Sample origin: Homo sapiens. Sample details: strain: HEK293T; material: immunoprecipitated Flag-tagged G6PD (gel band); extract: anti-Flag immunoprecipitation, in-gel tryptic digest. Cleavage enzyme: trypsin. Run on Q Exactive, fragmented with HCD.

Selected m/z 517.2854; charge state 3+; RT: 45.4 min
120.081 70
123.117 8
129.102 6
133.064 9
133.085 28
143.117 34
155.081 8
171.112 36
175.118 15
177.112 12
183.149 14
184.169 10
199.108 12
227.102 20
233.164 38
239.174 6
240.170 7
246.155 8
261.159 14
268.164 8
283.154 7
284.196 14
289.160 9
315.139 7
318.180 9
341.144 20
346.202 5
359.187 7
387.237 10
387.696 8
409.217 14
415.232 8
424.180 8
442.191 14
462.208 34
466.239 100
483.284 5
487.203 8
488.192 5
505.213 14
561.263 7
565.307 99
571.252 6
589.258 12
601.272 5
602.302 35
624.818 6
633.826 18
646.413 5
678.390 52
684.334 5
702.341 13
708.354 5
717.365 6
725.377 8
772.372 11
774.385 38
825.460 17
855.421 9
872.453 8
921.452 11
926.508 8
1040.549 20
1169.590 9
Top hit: GLLPENTFIVGYAR [0.99]
Modified residues: none
Formula: C72H112N18O20
Theoretical neutral mass: 1548.8300 Da
Precursor error: +2.8 ppm
Organism: Homo sapiens
Peptide ends: one end was not made by the enzyme
Residues the ladder does not order: G1-L2
Fragment assignments: 120.081: imm F; 143.117: a(2); 171.112: b(2); 175.118: y(1); 199.108: internal-PE-CO; 227.102: internal-PE; 233.164: internal-FI-CO; 246.155: y(2); 261.159: internal-FI; 283.154: y(5)++; 284.196: b(3); 341.144: internal-PEN; 409.217: y(3); 442.191: internal-PENT; 466.239: y(4); 565.307: y(5); 589.258: internal-PENTF; 624.818: y(11)-H2O++; 633.826: y(11)++; 678.390: y(6); 702.341: internal-PENTFI; 708.354: b(7)-NH3; 725.377: b(7); 825.460: y(7); 855.421: b(8)-NH3; 872.453: b(8); 926.508: y(8); 1040.549: y(9); 1169.590: y(10)